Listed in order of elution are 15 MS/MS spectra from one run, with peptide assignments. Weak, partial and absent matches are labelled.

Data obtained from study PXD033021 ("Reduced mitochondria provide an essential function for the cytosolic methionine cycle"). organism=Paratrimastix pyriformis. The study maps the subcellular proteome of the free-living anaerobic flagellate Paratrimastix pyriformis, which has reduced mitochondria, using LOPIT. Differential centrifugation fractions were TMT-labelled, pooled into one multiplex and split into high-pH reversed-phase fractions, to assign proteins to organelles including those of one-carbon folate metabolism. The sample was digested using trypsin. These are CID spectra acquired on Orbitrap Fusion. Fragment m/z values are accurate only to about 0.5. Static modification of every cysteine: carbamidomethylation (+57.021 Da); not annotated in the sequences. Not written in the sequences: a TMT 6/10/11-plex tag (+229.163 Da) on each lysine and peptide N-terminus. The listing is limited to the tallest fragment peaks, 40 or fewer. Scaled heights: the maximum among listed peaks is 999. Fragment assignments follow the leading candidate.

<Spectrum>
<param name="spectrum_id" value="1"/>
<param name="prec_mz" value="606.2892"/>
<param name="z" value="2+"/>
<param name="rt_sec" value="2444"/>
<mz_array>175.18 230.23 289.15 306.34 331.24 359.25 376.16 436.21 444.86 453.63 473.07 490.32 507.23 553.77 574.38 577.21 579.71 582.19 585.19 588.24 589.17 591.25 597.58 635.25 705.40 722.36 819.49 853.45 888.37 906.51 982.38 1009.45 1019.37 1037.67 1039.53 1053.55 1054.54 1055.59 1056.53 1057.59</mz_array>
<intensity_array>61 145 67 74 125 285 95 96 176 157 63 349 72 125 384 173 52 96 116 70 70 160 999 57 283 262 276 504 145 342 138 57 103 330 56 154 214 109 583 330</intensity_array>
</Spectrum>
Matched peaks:
175.18,y1 +R
306.34,y2 +M
507.23,y4 +NS
635.25,y5 +Q
722.36,y6 +S
853.45,y7 +M
359.25,b1 +E
490.32,b2 +M
577.21,b3 +S
705.40,b4 +Q
819.49,b5 +N
906.51,b6 +S
1037.67,b7 +M
289.15,y2-NH3
376.16,y3-NH3
331.24,a1
1009.45,a7
597.58,precursor-H2O^2+
Best hit: EMSQNSMR (very high)

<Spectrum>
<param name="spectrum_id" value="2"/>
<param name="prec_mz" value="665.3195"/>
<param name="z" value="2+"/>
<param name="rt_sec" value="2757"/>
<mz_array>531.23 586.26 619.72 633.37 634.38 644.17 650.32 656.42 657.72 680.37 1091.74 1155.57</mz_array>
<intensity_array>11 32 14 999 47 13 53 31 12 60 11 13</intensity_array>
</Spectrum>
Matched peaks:
680.37,y5
650.32,b4
1155.57,b8
633.37,b4-NH3
656.42,precursor-H2O^2+
634.38,b4-NH3 M+1
Best hit: AM[+15.9949]SDQTFER (moderate)

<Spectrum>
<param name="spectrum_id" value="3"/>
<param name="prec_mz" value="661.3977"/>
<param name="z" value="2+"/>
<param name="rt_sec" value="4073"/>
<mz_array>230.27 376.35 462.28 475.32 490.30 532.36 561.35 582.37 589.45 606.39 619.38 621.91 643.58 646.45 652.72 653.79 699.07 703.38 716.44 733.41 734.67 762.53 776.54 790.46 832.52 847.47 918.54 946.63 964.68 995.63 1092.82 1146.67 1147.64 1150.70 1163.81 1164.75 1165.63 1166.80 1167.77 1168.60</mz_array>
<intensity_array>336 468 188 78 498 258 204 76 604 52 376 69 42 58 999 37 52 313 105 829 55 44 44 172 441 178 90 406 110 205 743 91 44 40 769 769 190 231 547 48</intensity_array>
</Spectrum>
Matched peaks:
376.35,y1 +K
475.32,y2 +V
532.36,y3 +G
619.38,y4 +S
733.41,y5 +N
832.52,y6 +V
995.63,y7 +Y
490.30,b2 +PY
589.45,b3 +V
703.38,b4 +N
790.46,b5 +S
847.47,b6 +G
946.63,b7 +V
716.44,y5-NH3
462.28,a2
561.35,a3
762.53,a5
918.54,a7
652.72,precursor-H2O^2+
Best hit: PYVNSGVK (very high)

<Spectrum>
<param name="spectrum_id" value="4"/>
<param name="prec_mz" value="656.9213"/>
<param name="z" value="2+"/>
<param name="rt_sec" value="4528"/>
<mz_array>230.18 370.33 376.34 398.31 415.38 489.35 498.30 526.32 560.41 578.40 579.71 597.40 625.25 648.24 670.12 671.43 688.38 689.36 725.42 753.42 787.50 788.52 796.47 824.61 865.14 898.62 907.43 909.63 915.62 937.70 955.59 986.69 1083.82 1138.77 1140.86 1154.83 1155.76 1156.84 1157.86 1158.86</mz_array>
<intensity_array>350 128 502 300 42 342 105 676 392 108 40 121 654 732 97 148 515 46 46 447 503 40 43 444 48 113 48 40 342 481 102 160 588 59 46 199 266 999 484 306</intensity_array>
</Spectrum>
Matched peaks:
376.34,y1 +K
489.35,y2 +L
560.41,y3 +A
688.38,y4 +Q
787.50,y5 +V
915.62,y6 +Q
986.69,y7 +A
398.31,b2 +PA
526.32,b3 +Q
753.42,b5 +VQ
824.61,b6 +A
937.70,b7 +L
671.43,y4-NH3
898.62,y6-NH3
370.33,a2
498.30,a3
597.40,a4
725.42,a5
796.47,a6
909.63,a7
648.24,precursor-H2O^2+
689.36,y4 M+1
788.52,y5 M+1
Best hit: PAQVQALK (very high)

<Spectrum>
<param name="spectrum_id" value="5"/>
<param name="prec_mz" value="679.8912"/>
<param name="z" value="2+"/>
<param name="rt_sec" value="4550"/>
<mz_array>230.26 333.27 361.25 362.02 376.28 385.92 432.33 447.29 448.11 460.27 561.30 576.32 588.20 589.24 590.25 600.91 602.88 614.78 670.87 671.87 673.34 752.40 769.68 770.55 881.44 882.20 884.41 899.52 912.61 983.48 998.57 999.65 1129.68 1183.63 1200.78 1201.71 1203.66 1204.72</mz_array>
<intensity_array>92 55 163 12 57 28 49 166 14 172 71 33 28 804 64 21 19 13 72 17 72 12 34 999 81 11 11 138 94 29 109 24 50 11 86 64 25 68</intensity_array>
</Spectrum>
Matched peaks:
376.28,y1 +K
447.29,y2 +A
576.32,y3 +E
673.34,y4 +P
770.55,y5 +P
385.92,y5^2+
899.52,y6 +Q[+0.9840]
998.57,y7 +V
361.25,b1 +M
460.27,b2 +V
589.24,b3 +Q[+0.9840]
912.61,b6 +PPE
983.48,b7 +A
752.40,y5-H2O
881.44,y6-H2O
333.27,a1
432.33,a2
561.30,a3
670.87,precursor-H2O^2+
448.11,y2 M+1
590.25,b3 M+1
999.65,y7 M+1
Best hit: MVQ[+0.9840]PPEAK (very high)

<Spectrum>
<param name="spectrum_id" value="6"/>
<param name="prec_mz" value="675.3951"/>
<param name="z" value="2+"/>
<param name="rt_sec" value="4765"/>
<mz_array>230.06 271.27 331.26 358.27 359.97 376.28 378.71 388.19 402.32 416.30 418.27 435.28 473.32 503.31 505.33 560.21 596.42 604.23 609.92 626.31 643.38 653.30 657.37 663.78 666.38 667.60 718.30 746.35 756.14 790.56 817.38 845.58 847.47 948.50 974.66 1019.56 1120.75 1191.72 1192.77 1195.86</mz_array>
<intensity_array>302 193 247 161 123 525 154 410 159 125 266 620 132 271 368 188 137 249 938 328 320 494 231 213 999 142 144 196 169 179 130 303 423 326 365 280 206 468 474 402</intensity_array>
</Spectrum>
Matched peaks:
376.28,y1 +K
505.33,y2 +Q[+0.9840]
790.56,y4 +WV
847.47,y5 +G
948.50,y6 +T
1019.56,y7 +A
331.26,b1 +T
402.32,b2 +A
503.31,b3 +T
560.21,b4 +G
746.35,b5 +W
845.58,b6 +V
974.66,b7 +Q[+0.9840]
358.27,y1-H2O
666.38,precursor-H2O^2+
Best hit: TATGWVQ[+0.9840]K (very high)

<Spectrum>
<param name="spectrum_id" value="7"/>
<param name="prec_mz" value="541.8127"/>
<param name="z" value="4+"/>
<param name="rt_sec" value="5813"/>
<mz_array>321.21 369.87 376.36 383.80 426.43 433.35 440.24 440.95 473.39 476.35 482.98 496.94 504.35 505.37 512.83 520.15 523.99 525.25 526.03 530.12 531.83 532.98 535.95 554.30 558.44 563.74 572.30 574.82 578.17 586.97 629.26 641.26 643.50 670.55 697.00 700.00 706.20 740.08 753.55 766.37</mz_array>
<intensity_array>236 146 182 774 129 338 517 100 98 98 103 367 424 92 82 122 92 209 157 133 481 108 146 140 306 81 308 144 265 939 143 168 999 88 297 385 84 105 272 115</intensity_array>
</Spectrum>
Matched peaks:
376.36,y1 +K
433.35,y2 +G
504.35,y3 +A
641.26,y4 +H
558.44,y8^2+
586.97,y9^2+ +G
643.50,y10^2+ +L
700.00,y11^2+ +L
531.83,y13^3+ +GH
572.30,b3 +NLN[+0.9840]
629.26,b4 +G
766.37,b5 +H
383.80,b5^2+
496.94,b7^2+ +LL
525.25,b8^2+ +G
706.20,b11^2+ +PYT
440.24,b6^2+ or b2-NH3
554.30,b3-H2O or b13^3+
505.37,y3 M+1
Best hit: NLN[+0.9840]GHLLGPYTIHAGK (high); N[+0.9840]LNGHLLGPYTIHAGK (very low)

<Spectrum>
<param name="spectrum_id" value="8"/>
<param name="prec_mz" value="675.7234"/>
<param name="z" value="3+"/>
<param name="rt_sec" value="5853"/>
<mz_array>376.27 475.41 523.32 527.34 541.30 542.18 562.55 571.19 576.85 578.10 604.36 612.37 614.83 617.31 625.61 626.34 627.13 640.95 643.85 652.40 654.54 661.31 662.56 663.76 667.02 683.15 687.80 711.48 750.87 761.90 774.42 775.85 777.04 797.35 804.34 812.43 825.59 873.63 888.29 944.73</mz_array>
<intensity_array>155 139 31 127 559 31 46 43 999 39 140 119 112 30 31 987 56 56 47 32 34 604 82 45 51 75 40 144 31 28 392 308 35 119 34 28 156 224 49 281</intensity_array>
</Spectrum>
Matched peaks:
376.27,y1 +K
475.41,y2 +V
604.36,y3 +E
661.31,y4 +G
774.42,y5 +L
873.63,y6 +V
944.73,y7 +A
614.83,y9^2+ +FH
571.19,b3 +VNQ
797.35,b5 +PE
576.85,b8^2+ +FHA
626.34,b9^2+ +V
683.15,b10^2+ +L
711.48,b11^2+ +G
775.85,b12^2+ +E
825.59,b13^2+ +V
541.30,y8^2+ or b7^2+
Best hit: VNQPEFHAVLGEVK (very high)

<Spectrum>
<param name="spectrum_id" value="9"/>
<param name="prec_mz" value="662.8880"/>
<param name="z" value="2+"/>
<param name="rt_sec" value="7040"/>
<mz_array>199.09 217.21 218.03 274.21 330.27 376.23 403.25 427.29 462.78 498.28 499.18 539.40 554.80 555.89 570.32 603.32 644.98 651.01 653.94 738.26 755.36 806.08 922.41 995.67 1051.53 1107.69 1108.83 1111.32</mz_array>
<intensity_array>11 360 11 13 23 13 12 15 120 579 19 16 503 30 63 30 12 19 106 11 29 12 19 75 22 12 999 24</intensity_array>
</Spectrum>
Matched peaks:
217.21,y2 +PT
330.27,y3 +L
755.36,y8
570.32,b4
995.67,b9
1108.83,b10 +L
653.94,precursor-H2O^2+
Best hit: AVAVPADAALPT (high)

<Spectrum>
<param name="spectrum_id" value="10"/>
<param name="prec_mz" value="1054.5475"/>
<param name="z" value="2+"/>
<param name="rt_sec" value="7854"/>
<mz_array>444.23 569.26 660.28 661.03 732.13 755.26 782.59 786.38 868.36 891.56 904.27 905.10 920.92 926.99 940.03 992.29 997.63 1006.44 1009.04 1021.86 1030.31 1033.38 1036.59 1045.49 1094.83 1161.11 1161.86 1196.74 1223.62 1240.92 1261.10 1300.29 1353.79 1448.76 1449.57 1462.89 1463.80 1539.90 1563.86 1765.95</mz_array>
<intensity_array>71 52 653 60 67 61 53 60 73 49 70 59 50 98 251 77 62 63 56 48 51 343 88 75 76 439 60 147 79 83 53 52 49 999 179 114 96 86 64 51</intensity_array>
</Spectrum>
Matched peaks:
569.26,y4
755.26,y6 +GE
1448.76,y12
1563.86,y13 +D
782.59,y13^2+
1765.95,y15 +TT
444.23,b2 +LT
660.28,b4 +TD
1240.92,b9
1353.79,b10 +I
1539.90,b12 +GE
997.63,b7-NH3
1045.49,precursor-H2O^2+
1449.57,y12 M+1
Best hit: LTTDPQQ[+0.9840]LLIGEYCAR (moderate); LTTDPQ[+0.9840]QLLIGEYCAR (very low)

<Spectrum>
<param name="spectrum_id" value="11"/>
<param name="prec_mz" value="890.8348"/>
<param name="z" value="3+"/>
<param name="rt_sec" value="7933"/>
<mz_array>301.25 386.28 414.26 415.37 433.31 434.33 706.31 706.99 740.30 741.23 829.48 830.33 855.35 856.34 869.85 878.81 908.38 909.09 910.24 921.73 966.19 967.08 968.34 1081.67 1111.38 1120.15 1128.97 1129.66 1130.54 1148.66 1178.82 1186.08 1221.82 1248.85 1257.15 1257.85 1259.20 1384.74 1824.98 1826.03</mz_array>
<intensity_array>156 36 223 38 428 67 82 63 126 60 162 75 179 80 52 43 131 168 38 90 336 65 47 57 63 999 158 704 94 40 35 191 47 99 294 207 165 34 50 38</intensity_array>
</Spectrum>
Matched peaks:
433.31,y2 +GK
829.48,y6
706.31,y11^2+
908.38,y14^2+ +FQE
966.19,y15^2+ +D
1128.97,y18^2+ +PND
1186.08,y19^2+ +L
301.25,b1 +A
414.26,b2 +L
740.30,b5 +PND
855.35,b6 +D
921.73,b14^2+
1081.67,y8-NH3
1824.98,b14-NH3
386.28,a2
415.37,b2 M+1
434.33,y2 M+1
741.23,b5 M+1
830.33,y6 M+1
856.34,b6 M+1
1826.03,b14-NH3 M+1
Best hit: ALPNDDFQESLLLRPLADGK (high)

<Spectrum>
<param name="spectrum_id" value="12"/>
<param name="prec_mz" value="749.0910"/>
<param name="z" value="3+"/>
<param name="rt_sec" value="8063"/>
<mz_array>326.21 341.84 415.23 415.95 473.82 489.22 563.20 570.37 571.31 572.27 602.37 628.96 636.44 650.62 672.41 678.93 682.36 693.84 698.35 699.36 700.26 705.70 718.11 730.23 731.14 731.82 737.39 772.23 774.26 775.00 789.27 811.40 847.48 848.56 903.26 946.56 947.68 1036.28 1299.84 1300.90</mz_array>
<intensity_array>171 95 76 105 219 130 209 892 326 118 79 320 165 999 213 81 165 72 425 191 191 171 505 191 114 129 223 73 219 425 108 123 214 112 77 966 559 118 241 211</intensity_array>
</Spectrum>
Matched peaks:
570.37,y5
698.35,y6 +Q
811.40,y7 +I
1299.84,y11
650.62,y11^2+
847.48,b6
946.56,b7 +V
473.82,b7^2+
636.44,b10^2+ +PVQ[+0.9840]
718.11,b11^2+ +Y
774.26,b12^2+ +I
1036.28,b17^2+
682.36,b5-H2O
672.41,a5
700.26,y12^2+ or b5
571.31,y5 M+1
699.36,y6 M+1
848.56,b6 M+1
947.68,b7 M+1
1300.90,y11 M+1
Best hit: IAAQSFVPVQ[+0.9840]YIQPGQIR (moderate)

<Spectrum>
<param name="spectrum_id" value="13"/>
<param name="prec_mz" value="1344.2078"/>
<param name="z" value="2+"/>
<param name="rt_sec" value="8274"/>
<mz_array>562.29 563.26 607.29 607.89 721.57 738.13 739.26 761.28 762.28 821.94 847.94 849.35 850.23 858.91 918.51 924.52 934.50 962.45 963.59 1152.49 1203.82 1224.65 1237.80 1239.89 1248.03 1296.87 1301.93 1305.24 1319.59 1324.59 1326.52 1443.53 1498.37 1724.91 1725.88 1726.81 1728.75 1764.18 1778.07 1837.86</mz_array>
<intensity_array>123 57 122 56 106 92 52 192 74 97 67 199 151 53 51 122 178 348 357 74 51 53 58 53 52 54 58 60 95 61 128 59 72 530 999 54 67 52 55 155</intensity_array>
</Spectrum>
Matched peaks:
562.29,y2 +WK
761.28,y4 +AQ
924.52,y5 +Y
1724.91,y13
1837.86,y14 +I
607.29,b3 +VYD
721.57,b4 +N
849.35,b5 +Q
962.45,b6 +I
934.50,a6
563.26,y2 M+1
762.28,y4 M+1
Best hit: VYDNQIPGGQFSNLYAQWK via the M+1 peak (high)

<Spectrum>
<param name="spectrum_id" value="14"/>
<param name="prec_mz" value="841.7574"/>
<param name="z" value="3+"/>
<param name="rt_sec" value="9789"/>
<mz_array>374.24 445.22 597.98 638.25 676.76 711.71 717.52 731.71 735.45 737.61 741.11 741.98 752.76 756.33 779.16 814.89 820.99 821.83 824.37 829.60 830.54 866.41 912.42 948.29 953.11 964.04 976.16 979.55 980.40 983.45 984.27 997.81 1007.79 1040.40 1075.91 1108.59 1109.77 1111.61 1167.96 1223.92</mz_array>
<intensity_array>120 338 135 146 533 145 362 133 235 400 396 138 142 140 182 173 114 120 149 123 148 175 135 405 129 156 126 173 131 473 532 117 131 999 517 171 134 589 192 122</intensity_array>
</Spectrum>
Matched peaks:
374.24,y4
445.22,y5 +A
638.25,b4
737.61,b5 +V
866.41,b6 +E
979.55,b7 +L
1108.59,b8 +E
741.11,b11^2+ +NEE
912.42,b14^2+ +SQQ
948.29,b15^2+ +A
983.45,b16^2+ +A
1040.40,b17^2+ +I
1075.91,b18^2+ +A
1167.96,b20^2+ +AL
980.40,b7 M+1
1109.77,b8 M+1
Best hit: GFGFVELENEESQQAAIAALNG (high)

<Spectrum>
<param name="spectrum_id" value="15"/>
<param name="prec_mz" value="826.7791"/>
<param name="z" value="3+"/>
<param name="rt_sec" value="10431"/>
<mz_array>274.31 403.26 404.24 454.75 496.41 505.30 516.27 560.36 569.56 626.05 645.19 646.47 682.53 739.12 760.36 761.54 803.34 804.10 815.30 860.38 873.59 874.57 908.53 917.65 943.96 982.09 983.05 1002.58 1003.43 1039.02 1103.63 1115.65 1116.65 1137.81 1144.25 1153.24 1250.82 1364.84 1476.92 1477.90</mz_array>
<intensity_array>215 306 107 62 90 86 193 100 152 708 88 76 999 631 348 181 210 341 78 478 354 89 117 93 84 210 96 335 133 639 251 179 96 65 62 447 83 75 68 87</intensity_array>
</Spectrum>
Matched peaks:
274.31,y2 +VR
403.26,y3 +Q[+0.9840]
516.27,y4 +L
760.36,y6 +DE
873.59,y7 +I
1002.58,y8 +E
1115.65,y9 +L
908.53,b6
454.75,b6^2+
505.30,b7^2+ +T
1137.81,b8 +Q
569.56,b8^2+
1250.82,b9 +L
626.05,b9^2+
682.53,b10^2+ +L
1476.92,b11 +L
739.12,b11^2+
803.34,b12^2+ +E
860.38,b13^2+ +I
917.65,b14^2+ +D
982.09,b15^2+ +E
1039.02,b16^2+ +L
404.24,y3 M+1
761.54,y6 M+1
874.57,y7 M+1
1003.43,y8 M+1
1116.65,y9 M+1
Best hit: VYDETATQLLLEIDELQ[+0.9840]VR (high)